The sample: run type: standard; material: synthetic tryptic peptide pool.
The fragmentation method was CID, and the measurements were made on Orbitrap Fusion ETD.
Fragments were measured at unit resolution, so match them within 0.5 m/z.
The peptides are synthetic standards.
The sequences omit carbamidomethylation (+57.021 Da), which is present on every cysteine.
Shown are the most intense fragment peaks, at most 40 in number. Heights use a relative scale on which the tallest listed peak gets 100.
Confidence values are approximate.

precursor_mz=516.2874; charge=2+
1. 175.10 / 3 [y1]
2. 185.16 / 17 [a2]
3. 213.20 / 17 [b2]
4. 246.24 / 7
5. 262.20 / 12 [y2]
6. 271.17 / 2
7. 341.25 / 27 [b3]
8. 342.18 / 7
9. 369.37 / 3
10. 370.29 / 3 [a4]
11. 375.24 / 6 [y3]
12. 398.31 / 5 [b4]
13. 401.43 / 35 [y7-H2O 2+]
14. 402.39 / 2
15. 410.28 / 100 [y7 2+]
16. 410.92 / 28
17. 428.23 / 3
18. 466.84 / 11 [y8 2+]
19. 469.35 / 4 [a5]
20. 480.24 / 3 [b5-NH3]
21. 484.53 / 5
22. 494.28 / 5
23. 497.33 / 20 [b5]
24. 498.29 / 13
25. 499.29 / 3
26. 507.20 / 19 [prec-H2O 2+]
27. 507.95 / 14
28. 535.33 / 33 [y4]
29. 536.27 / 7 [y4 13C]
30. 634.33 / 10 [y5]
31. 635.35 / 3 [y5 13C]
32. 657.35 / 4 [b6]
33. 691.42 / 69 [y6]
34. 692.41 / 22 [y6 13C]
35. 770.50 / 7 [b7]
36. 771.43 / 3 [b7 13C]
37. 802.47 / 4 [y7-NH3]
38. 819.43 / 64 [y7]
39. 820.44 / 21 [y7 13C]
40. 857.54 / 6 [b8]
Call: VIQGVCLSR [almost certain]
Mods: only the fixed ones
Formula: C43H78N14O13S
Calculated mass: 1030.5593 Da
Share of listed intensity explained: 85%
Backbone bonds with an ion: 8 of 8
Order not shown by the fragments: none